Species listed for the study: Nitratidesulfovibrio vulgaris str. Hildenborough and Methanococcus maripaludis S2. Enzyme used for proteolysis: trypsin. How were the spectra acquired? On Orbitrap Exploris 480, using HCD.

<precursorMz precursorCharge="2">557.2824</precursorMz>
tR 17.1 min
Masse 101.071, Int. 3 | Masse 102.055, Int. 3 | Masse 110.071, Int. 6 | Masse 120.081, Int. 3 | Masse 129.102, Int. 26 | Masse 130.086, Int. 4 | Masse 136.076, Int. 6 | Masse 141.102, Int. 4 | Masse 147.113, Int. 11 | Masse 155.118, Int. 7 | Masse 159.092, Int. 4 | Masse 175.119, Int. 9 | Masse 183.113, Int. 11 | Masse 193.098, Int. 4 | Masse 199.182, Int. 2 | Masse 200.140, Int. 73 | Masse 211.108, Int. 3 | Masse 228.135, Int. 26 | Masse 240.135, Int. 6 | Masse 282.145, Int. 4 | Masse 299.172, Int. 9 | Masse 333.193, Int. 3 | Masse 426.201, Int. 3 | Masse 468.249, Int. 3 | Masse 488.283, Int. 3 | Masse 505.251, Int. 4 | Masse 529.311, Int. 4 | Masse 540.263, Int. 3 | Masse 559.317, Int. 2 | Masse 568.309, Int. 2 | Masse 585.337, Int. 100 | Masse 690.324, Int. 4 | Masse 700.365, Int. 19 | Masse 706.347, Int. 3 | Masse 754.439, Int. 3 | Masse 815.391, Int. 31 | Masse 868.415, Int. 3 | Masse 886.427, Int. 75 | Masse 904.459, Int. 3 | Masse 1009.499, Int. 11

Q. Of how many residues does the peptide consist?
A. It has 10 residues.

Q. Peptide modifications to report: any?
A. No, none.

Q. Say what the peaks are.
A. 175.119 [y1+ +R] | 488.283 [y4+ +AIE] | 585.337 [y5+ +P] | 700.365 [y6+ +D] | 815.391 [y7+ +D] | 886.427 [y8+ +A] | 228.135 [b2+ +NL] | 299.172 [b3+ +A] | 568.309 [y5-NH3+] | 868.415 [y8-H2O+] | 211.108 [b2-NH3+] | 282.145 [b3-NH3+] | 200.140 [a2+] | 102.055 [Imm-E]

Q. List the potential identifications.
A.
- NLADDPAIER [almost certain]

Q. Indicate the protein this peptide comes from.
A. A-type ATP synthase subunit B (atpB, Q6LYE6, Methanococcus maripaludis), residues 217 to 226.

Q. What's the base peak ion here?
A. Identity of m/z 585.337: y5+ - the last 5 residues (PAIER), charge 1+.

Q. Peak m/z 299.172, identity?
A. The ion at m/z 299.172 is b3+, corresponding to the first 3 residues (NLA), charge 1+.